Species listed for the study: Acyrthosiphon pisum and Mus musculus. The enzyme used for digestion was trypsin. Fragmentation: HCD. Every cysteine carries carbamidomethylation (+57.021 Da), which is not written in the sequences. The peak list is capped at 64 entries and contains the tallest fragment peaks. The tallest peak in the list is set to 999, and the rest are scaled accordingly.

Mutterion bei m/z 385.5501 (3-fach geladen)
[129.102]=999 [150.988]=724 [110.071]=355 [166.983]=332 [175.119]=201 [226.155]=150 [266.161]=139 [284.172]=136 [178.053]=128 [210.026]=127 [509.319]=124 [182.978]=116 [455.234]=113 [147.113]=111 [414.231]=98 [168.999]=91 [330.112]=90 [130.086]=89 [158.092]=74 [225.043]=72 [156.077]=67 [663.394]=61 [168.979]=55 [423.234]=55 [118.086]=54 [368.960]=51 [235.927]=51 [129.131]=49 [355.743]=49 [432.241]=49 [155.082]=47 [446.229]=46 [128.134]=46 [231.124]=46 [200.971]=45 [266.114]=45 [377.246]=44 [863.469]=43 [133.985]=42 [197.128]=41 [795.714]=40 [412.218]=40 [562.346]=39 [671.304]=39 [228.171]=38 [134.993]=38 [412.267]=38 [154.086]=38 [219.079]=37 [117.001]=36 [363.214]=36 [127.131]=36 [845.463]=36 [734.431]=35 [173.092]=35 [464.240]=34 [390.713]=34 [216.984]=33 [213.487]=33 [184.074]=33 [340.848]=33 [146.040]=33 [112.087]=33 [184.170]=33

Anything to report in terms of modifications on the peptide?
Yes. Modification(s): oxidation on M5.

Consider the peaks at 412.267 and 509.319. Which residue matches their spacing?
The two peaks differ by 97.052; this matches proline (P), residue mass 97.053.

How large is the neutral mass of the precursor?
Mass (neutral) 1153.628 Da, computed as (m/z − 1.00728) × 3.

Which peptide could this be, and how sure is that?
1. VKEAM(+15.99)APKHK, 98%

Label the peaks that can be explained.
H immonium = 110.071, y1-H2O = 129.102, y1-NH3 = 130.086, y1 = 147.113, b2 = 228.171, y2-H2O = 266.161, y2 = 284.172, y3 = 412.267, y8-CH4SO(2+) = 432.241, y8-H2O(2+) = 455.234, y8(2+) = 464.240, y4 = 509.319, y6-CH4SO = 663.394, y7-CH4SO = 734.431, y8-CH4SO = 863.469

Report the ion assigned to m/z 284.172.
The m/z 284.172 peak is y2, meaning the last 2 residues (HK), charge 1+.